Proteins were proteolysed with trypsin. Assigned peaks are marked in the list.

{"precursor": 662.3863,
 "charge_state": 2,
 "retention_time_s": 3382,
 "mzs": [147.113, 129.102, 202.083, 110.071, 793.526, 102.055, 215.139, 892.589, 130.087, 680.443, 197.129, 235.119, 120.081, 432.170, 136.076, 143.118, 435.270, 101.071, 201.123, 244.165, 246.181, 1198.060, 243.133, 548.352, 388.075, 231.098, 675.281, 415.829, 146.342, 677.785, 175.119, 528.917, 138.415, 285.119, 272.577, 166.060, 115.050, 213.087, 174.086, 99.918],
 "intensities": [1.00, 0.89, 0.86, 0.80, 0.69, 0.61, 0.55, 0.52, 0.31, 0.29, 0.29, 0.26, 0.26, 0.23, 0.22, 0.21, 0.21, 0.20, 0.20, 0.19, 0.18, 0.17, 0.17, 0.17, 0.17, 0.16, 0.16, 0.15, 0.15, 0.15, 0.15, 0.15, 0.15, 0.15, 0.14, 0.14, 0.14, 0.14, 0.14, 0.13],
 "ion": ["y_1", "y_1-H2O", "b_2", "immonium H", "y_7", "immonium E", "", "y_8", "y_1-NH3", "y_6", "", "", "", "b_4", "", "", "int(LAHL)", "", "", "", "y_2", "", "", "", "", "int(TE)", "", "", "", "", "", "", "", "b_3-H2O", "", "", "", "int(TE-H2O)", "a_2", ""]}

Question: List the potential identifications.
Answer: SNTEVLAHLIVK (prob. 99%)

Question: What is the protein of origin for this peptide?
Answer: Arginine decarboxylase (AM496_03255, A0ABD4B6K2, Helicobacter pylori), residues 408 to 419 (not unique: other genes encoding it, 18).